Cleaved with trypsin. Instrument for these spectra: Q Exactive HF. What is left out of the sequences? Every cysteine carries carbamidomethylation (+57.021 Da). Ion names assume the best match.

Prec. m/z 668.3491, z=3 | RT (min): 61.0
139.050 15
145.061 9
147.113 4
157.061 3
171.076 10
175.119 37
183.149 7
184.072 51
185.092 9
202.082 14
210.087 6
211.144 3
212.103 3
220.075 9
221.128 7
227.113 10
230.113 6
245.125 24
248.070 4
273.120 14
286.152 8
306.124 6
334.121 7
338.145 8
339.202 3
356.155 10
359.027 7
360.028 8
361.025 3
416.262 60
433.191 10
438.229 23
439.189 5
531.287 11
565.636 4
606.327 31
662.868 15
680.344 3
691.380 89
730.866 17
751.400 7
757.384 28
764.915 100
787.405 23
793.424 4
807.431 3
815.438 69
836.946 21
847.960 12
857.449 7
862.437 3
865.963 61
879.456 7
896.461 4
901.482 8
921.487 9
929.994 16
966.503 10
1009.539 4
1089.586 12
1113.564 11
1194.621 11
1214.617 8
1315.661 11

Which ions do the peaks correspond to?
175.119 (y1 +R), 416.262 (y3 +IQ), 531.287 (y4 +D), 757.384 (y6 +PE), 606.327 (y10++), 662.868 (y11++ +L), 691.380 (y12++ +G), 764.915 (y13++ +F), 815.438 (y14++ +T), 865.963 (y15++ +T), 901.482 (y16++ +A), 929.994 (y17++ +G), 145.061 (b2 +GS), 202.082 (b3 +G), 273.120 (b4 +A), 286.152 (y2-NH3), 896.461 (y7-NH3), 1009.539 (y8-NH3), 1194.621 (y10-NH3), 857.449 (y15-NH3++), 921.487 (y17-NH3++), 184.072 (b3-H2O), 356.155 (b5-H2O), 245.125 (a4), 212.103 (internal-GAT-H2O), 230.113 (internal-GAT)

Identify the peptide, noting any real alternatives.
GSGATTFGLGQIRPEDIQR
Estimated probability: 0.99

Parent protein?
Chitin-binding type-2 domain-containing protein (DPMN_064731, A0A9D4CE42), residues 595 to 613.

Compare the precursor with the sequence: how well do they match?
The error is +1.1 ppm relative to the theoretical m/z of 668.3483.